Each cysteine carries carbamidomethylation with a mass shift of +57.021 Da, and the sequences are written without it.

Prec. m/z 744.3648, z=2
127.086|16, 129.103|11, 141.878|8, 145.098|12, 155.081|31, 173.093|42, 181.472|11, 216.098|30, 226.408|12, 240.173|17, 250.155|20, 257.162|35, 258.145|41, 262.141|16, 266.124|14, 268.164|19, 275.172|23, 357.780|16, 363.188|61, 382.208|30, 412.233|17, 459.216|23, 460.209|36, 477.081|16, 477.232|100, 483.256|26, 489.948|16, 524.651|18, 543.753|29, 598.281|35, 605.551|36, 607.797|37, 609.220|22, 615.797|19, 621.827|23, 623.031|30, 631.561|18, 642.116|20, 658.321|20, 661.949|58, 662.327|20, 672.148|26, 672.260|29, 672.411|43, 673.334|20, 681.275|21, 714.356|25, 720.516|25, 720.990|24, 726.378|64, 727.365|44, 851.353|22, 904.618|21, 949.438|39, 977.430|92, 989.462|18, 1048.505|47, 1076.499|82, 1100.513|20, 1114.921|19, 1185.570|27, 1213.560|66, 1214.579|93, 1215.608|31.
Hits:
1) TATPQQAQEVHQK plus a sodium ion in place of a proton (+21.982 Da), site not determined | probable, 90%
Source protein: Triosephosphate isomerase (g.35302, A0A1B6FCS1)
Residues: 174-186
Observed mass: 1486.715 Da
Labelled peaks: 1214.579 -> y10; 977.430 -> b9; 1076.499 -> b10; 1213.560 -> b11; 1048.505 -> a10; 173.093 -> b2; 258.145 -> y2-NH3; 949.438 -> a9; 607.797 -> y10²⁺; 598.281 -> b11-H2O²⁺; 257.162 -> y2-H2O; 155.081 -> b2-H2O; 1185.570 -> a11; 275.172 -> y2; 662.327 -> y5; 658.321 -> y11²⁺; 1100.513 -> y9-NH3; 989.462 -> y8; 412.233 -> y3; 145.098 -> a2; 129.103 -> y1-H2O

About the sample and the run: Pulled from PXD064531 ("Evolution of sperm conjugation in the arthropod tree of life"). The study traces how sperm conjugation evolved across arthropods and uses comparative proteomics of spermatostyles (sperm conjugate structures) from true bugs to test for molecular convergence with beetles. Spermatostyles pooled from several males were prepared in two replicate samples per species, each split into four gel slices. Sample conditions: organism: Cuerna striata; material: spermatostyles (pooled from several males); extract: SDS-PAGE gel slice, in-gel tryptic digest; fraction: gel slice 3. The digest was prepared with trypsin. The spectra were recorded on Orbitrap Fusion Lumos.